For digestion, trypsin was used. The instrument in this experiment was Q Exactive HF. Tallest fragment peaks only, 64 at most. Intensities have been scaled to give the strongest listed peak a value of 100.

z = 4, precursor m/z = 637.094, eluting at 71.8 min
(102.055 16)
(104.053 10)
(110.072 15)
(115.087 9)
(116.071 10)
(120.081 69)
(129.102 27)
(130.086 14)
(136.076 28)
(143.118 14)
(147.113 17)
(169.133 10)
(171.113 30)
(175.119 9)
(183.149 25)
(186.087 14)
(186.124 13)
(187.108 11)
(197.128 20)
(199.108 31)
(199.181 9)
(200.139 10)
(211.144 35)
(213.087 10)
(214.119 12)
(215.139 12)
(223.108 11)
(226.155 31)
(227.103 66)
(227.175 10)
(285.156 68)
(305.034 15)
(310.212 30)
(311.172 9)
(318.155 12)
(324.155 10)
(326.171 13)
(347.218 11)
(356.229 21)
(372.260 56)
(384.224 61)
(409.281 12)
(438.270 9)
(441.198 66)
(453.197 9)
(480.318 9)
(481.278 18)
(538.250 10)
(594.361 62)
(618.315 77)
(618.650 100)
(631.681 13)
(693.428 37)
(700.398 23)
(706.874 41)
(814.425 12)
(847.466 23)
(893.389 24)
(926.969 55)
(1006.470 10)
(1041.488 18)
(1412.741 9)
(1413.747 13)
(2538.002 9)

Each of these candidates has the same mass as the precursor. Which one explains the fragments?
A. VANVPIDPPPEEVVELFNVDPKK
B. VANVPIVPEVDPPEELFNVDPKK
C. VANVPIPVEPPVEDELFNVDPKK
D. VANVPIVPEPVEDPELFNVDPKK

Answer: B, VANVPIVPEVDPPEELFNVDPKK. Matched b and y ions by option: 9 for A, 14 for B, 9 for C and 12 for D.

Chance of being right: 99%
Fragment assignments: 102.055 -> E immonium, 120.081 -> F immonium, 129.102 -> y1-H2O+, 130.086 -> y1-NH3+, 143.118 -> a2+, 147.113 -> y1+, 169.133 -> VP-CO internal, 171.113 -> b2+, 183.149 -> PI-CO internal, 186.087 -> AN internal, 186.124 -> NV-CO internal, 197.128 -> VP internal, 199.108 -> PE-CO internal, 211.144 -> PI internal, 213.087 -> DP internal, 214.119 -> NV internal, 226.155 -> PK internal, 227.103 -> PE internal, 285.156 -> b3+, 310.212 -> VPI internal, 311.172 -> NVP internal, 324.155 -> PPE internal, 326.171 -> VPE internal, 356.229 -> a4+, 372.260 -> y3+, 384.224 -> b4+, 409.281 -> VPIV internal, 441.198 -> PEVD internal, 453.197 -> PPEE internal, 481.278 -> b5+, 538.250 -> PEVDP internal, 594.361 -> b6+, 618.315 -> y16+++, 618.650 -> y16+++ iso1, 693.428 -> b7+, 700.398 -> y6+, 706.874 -> y12++, 847.466 -> y7+, 926.969 -> y16++, 1412.741 -> y12+, 1413.747 -> y12+ iso1